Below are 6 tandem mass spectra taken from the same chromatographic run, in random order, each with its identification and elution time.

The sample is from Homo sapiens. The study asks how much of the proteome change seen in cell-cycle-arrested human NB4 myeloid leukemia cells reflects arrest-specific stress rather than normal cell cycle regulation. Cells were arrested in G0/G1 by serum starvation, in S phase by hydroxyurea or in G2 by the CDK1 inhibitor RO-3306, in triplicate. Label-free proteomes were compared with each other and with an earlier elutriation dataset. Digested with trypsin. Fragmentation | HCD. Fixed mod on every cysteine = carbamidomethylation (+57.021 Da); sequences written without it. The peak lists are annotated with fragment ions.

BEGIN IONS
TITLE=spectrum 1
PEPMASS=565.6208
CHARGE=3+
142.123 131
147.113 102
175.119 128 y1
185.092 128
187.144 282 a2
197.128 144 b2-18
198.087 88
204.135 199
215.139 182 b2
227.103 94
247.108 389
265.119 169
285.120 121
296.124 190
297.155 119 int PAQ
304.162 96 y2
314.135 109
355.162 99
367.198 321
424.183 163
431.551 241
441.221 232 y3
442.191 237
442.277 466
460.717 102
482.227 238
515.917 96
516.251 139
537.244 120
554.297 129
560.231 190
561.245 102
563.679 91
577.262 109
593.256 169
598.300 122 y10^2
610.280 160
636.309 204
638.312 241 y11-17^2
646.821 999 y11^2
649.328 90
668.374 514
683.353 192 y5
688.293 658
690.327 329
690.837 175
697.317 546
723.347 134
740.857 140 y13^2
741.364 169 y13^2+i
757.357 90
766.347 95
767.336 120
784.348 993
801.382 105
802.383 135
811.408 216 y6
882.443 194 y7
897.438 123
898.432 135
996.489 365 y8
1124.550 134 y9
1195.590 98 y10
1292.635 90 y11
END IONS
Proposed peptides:
1. LTTSPAQNAQQ(deam)LHER (0.95)
tR = 40.2 min

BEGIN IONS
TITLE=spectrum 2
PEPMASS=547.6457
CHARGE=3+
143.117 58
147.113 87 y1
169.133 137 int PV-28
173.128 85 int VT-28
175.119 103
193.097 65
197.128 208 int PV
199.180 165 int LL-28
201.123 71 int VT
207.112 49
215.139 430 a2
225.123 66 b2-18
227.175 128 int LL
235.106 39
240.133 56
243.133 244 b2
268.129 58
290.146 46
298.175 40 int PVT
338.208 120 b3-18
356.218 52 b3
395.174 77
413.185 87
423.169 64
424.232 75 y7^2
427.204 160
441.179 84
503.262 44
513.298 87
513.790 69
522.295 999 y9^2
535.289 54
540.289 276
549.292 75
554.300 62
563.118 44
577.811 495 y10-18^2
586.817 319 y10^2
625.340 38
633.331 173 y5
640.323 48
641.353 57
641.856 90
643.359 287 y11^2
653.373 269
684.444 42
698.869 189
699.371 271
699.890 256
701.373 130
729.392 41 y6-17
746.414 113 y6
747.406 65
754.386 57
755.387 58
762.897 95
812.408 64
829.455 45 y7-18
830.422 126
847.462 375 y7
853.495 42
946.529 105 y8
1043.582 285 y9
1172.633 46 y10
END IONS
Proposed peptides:
1. ELLLQ(deam)PVTISRNEK (0.99)
tR = 66.2 min

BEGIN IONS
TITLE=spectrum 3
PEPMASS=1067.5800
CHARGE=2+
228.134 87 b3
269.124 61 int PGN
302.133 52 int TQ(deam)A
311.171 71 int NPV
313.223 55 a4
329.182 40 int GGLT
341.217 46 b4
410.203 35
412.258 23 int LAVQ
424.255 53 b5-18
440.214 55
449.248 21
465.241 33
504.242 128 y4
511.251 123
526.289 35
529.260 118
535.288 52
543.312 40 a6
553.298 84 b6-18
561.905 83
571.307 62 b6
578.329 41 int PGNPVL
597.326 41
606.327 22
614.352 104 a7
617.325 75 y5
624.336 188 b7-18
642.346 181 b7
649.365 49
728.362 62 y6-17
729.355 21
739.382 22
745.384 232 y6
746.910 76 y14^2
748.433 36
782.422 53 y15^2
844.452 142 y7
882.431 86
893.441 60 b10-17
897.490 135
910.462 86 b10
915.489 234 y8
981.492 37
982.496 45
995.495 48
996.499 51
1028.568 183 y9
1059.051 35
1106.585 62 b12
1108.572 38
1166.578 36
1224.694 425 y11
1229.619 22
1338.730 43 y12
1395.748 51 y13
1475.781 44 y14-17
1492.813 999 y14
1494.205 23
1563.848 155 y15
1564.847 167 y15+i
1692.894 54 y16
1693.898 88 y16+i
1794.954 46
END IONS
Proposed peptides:
1. LGGLTQ(deam)APGNPVLAVQINQDK (0.99)
tR = 80.9 min

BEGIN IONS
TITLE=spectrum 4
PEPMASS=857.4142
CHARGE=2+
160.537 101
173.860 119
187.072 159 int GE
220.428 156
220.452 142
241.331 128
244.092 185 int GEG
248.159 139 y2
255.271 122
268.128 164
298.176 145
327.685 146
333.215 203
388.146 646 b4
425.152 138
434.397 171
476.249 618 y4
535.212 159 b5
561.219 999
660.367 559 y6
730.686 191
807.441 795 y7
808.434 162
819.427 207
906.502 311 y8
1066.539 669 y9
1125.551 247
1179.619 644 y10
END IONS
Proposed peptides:
1. (carb)-TGEGFLCVFAINNTK (0.99)
tR = 110.6 min

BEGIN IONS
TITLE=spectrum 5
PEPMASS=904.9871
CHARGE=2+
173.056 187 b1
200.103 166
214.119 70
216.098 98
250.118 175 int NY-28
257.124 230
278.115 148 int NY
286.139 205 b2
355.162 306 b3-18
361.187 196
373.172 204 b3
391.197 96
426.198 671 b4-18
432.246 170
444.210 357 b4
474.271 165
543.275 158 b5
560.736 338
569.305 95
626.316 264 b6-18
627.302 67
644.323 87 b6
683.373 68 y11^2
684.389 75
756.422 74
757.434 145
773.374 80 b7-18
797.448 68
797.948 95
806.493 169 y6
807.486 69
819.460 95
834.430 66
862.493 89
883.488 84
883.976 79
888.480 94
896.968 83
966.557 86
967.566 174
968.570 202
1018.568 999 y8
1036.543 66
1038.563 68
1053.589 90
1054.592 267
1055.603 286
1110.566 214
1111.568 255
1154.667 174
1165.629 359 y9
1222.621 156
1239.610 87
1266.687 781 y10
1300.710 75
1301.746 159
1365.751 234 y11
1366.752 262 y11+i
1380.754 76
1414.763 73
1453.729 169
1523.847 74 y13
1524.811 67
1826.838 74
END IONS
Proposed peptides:
1. (carb)-ELSAVTFPDIIRNYK (0.90)
tR = 98.1 min

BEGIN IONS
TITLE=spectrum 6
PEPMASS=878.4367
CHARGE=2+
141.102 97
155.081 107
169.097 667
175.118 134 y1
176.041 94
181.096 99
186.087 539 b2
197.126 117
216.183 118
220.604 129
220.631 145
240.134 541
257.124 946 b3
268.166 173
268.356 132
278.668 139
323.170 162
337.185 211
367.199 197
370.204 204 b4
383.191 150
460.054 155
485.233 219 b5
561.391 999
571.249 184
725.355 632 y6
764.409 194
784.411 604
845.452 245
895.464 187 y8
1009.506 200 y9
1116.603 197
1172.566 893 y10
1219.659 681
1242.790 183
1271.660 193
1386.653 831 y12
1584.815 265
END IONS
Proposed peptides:
1. (carb)-AAALDVYNAVSTSFQR (0.99)
tR = 110.2 min